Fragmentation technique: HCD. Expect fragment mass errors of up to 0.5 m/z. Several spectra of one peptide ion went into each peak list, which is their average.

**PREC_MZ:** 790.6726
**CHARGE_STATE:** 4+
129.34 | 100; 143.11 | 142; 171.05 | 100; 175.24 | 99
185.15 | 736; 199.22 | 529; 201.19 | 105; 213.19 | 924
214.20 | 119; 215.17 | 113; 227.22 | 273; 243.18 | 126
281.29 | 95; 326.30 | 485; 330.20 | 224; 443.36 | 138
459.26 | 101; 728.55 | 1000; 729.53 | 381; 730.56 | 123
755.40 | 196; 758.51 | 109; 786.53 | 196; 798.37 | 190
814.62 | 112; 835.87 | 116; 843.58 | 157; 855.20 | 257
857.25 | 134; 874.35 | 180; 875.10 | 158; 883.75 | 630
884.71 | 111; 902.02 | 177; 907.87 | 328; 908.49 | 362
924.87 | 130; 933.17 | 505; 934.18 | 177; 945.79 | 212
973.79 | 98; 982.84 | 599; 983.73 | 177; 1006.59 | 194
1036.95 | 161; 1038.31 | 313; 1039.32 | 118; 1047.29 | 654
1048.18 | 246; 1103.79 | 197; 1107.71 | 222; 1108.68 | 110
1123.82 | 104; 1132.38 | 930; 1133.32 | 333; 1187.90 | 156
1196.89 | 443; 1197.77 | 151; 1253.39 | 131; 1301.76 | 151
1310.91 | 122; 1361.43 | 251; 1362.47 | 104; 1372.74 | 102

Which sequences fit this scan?
VLLITDLEGLEVVGHAQAGHTYDPIELTR [99%]

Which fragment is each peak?
y(6) at 728.55; y(21)++ at 1132.38; b(2) at 213.19; a(2) at 185.15; y(19)++ at 1047.29; y(16)++ at 883.75; y(18)++ at 982.84; y(17)++ at 933.17; b(3) at 326.30; y(22)++ at 1196.89; y(6) iso1 at 729.53; y(25)+++ at 907.87; y(19)-H2O++ at 1038.31; y(15)++ at 855.20; y(25)++ at 1361.43; y(9) at 1107.71; y(26)+++ at 945.79; y(20)++ at 1103.79; y(21)+++ at 755.40; y(8) at 1006.59; y(22)+++ at 798.37; y(7) at 843.58; y(11) at 1301.76; y(23)++ at 1253.39; y(24)++ at 1310.91; y(23)+++ at 835.87; y(9) iso1 at 1108.68; y(12) at 1372.74; y(1) at 175.24; y(18)-H2O++ at 973.79

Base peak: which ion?
m/z 728.55 is identified as y(6), representing the last 6 residues (PIELTR), charge 1+.

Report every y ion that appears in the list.
y1, y6, y7, y8, y9, y11, y12, y15, y16, y17, y18, y19, y20, y21, y22, y23, y24, y25 and y26.

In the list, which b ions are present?
b2 and b3.